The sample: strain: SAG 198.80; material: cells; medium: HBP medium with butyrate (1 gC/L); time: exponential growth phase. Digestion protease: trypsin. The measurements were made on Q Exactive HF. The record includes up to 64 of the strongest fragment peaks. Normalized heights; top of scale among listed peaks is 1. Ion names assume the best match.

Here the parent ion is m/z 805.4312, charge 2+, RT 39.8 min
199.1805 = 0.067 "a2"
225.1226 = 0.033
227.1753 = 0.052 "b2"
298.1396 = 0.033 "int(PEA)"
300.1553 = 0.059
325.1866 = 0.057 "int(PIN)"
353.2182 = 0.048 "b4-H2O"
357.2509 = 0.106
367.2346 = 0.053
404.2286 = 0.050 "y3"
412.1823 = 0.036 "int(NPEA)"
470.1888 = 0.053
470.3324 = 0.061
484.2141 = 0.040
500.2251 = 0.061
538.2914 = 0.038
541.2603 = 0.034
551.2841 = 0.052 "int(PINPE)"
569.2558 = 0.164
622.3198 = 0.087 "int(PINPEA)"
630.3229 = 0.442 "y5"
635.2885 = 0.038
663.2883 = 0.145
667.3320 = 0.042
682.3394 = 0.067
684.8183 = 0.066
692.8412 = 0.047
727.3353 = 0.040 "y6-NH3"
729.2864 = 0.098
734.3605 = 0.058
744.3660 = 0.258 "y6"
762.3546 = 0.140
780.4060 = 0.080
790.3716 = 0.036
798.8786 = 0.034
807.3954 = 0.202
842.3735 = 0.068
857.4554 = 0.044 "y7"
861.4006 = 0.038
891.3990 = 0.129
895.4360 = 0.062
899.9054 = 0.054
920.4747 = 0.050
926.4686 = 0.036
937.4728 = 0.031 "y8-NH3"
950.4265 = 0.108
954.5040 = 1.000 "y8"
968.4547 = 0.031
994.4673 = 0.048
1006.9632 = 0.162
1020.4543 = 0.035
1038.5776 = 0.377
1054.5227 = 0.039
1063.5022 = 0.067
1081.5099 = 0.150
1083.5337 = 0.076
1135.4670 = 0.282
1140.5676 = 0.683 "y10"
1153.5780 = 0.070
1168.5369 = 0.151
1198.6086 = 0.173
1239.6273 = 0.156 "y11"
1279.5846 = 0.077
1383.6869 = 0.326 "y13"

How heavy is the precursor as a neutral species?
Result 1608.848 Da; calc: (m/z − 1.00728) × 2.

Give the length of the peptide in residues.
15 residues long.

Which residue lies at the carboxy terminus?
Lysine, i.e. K.

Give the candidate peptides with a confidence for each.
LLGSVGEPINPEAWK
Probability correct: 0.99

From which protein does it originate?
acetate--CoA ligase (PPAR00522_LOCUS4454, A0A7S0USI9, Polytomella parva), residues 410 to 424 (shared; other genes: 2).

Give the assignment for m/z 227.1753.
The signal at m/z 227.1753 corresponds to b2, namely the first 2 residues (LL), charge 1+.